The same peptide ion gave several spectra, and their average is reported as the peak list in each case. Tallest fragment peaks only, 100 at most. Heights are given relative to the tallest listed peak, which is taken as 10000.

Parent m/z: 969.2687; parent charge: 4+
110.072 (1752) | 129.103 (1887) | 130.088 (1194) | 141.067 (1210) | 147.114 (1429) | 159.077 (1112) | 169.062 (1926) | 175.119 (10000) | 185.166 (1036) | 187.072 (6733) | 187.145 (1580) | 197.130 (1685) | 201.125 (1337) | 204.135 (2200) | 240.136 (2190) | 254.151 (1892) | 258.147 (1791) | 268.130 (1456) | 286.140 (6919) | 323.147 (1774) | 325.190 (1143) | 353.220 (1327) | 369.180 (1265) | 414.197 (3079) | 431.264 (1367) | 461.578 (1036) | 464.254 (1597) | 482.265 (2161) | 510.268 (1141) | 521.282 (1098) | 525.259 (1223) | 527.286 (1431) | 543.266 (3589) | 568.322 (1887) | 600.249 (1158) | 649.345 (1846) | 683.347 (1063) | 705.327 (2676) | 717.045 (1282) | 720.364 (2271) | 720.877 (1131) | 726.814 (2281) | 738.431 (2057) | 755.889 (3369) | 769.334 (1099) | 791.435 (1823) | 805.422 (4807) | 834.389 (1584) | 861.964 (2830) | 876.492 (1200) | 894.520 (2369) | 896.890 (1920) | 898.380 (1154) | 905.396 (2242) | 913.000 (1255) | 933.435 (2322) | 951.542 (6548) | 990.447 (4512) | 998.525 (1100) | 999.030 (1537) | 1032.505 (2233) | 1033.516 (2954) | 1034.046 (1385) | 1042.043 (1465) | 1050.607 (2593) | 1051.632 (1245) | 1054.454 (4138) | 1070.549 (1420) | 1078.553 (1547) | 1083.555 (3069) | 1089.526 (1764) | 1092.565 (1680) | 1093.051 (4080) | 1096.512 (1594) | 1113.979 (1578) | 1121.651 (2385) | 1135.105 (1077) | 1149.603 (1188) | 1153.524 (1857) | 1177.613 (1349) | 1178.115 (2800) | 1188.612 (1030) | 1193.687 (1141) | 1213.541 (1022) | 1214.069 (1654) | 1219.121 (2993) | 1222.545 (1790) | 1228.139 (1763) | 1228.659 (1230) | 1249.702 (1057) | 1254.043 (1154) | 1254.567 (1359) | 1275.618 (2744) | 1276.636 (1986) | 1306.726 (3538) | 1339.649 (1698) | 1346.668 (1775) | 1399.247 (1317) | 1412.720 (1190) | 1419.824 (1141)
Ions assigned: 147.11 [y1 +K], 204.14 [y2 +G], 431.26 [y4 +QV], 568.32 [y5 +H], 738.43 [y7 +IG], 894.52 [y9 +GV], 951.54 [y10 +G], 1050.61 [y11 +V], 1121.65 [y12 +A], 1249.70 [y14 +GA], 1306.73 [y15 +G], 1419.82 [y16 +L], 1149.60 [y40+++], 543.27 [b4], 461.58 [b15+++], 720.36 [b16++ +G], 755.89 [b17++ +A], 805.42 [b18++ +V], 861.96 [b19++ +L], 998.53 [b22++ +TDG], 1042.04 [b23++ +S], 1092.57 [b24++ +T], 1177.61 [b26++ +LG], 1228.14 [b27++ +T], 1412.72 [b32++], 129.10 [y1-H2O], 130.09 [y1-NH3], 525.26 [b4-H2O], 683.35 [b15-NH3++], 1033.52 [b23-NH3++], 1083.56 [b24-H2O++], 1219.12 [b27-H2O++], 323.15 [internal-GHQ], 110.07 [Imm-H], 720.88 [b16++ isotope], 999.03 [b22++ isotope], 1093.05 [b24++ isotope], 1178.12 [b26++ isotope], 1228.66 [b27++ isotope]
Call: RDRN(+0.98)TAIGAGAGALGGAVLTDGSTLGTLGGAAVGGVIGHQVGK (99%)
Modifications: deamidation on N4
Chemical formula: C163H277N53O56
Calculated mass: 3873.0457 Da
Intensity explained: 41%
Backbone bonds with an ion: 23 of 42
Source protein: Osmotically-inducible lipoprotein B (osmB, P0ADA7)

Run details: Sample: Escherichia coli. Method used for fragmentation: HCD.